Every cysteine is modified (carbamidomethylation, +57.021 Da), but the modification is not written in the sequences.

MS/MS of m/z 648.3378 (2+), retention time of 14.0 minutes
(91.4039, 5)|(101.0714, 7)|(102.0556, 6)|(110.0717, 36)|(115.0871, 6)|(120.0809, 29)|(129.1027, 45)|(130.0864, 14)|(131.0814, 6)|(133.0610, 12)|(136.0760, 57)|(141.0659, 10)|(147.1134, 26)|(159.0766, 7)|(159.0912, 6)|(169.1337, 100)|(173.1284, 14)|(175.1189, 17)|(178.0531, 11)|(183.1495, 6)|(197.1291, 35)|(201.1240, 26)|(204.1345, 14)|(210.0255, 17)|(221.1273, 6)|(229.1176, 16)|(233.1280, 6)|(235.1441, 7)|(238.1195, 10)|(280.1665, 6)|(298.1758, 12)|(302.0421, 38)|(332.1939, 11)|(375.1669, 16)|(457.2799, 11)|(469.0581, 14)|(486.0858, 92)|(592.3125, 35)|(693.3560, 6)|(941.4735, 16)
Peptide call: GTPVTFTPYNAK
Reliability: very strong, 99%
Not ruled out: none close
Mods: none
Formula: C60H90N14O18
Theoretical neutral mass: 1294.6558 Da
Mass error: +4.1 ppm
Matched intensity: 41%
Cleavages seen: 6 of 11
Source protein: Uncharacterized protein (LOC100527288, C6T3V8)
Protein's organism: Glycine max
Fragment ions:
136.0760	immonium Y
129.1027	y_1-H2O
592.3125	y_5
120.0809	immonium F
201.1240	y_2-NH3
147.1134	y_1
375.1669	internal PYN
941.4735	y_8
130.0864	y_1-NH3
298.1758	internal TPV
332.1939	y_3
238.1195	b_3-H2O
141.0659	b_2-H2O
159.0766	b_2
280.1665	internal TPV-H2O
693.3560	y_6
131.0814	a_2

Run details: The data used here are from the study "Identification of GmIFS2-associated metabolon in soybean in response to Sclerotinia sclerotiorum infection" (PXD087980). The biological material was derived from Glycine max. Conditions of this sample: strain: Williams 82; material: stem; genotype: GmIFS2-YFP transgenic; treatment: Sclerotinia sclerotiorum infection; extract: anti-GFP co-immunoprecipitation. The protein sample was treated with trypsin for digestion. Run on Q Exactive.